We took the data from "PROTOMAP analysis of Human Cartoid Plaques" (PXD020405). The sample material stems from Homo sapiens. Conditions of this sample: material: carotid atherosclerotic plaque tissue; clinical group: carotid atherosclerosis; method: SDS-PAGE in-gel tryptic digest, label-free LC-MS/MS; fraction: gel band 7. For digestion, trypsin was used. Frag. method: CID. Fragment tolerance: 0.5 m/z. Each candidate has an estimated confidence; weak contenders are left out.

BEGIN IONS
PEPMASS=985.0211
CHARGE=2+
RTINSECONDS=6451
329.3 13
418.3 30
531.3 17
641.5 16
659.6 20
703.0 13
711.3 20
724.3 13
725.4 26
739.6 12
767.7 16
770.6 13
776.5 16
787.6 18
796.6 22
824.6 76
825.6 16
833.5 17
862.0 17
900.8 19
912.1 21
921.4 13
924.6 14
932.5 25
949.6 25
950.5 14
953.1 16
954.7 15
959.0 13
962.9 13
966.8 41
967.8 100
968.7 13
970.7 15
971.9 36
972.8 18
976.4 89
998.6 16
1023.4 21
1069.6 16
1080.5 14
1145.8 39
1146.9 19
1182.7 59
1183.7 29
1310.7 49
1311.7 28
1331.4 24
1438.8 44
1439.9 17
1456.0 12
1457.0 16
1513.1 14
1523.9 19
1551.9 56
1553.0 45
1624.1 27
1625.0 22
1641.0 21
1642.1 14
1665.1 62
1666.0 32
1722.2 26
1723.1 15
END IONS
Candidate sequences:
1. GRDQGPNVC[Propionamide]ALQQILGTK (0.90)
Formula: C82H141N27O27S | Calculated mass: 1968.0211 Da | Precursor mass error: +3.3 ppm | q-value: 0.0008 | Protein match: Periostin (POSTN, Q15063) | Taxon: Homo sapiens
Annotated peaks:
| m/z | ion |
|---|---|
| 329.3 | b3+ |
| 418.3 | y4+ |
| 531.3 | y5+ |
| 641.5 | y6-H2O+ |
| 659.6 | y6+ |
| 725.4 | b7+ |
| 770.6 | y7-NH3+ |
| 776.5 | b14++ |
| 787.6 | y7+ |
| 824.6 | b8+ |
| 825.6 | b8+ iso1 |
| 900.8 | y8+ |
| 912.1 | b17++ |
| 954.7 | y9-NH3+ |
| 971.9 | y9+ |
| 972.8 | y9+ iso1 |
| 976.4 | precursor-H2O++ |
| 998.6 | b9+ |
| 1069.6 | b10+ |
| 1145.8 | y10+ |
| 1146.9 | y10+ iso1 |
| 1182.7 | b11+ |
| 1183.7 | b11+ iso1 |
| 1310.7 | b12+ |
| 1311.7 | b12+ iso1 |
| 1438.8 | b13+ |
| 1439.9 | b13+ iso1 |
| 1456.0 | y13+ |
| 1523.9 | a14+ |
| 1551.9 | b14+ |
| 1553.0 | b14+ iso1 |
| 1641.0 | y15+ |
| 1642.1 | y15+ iso1 |
| 1665.1 | b15+ |
| 1666.0 | b15+ iso1 |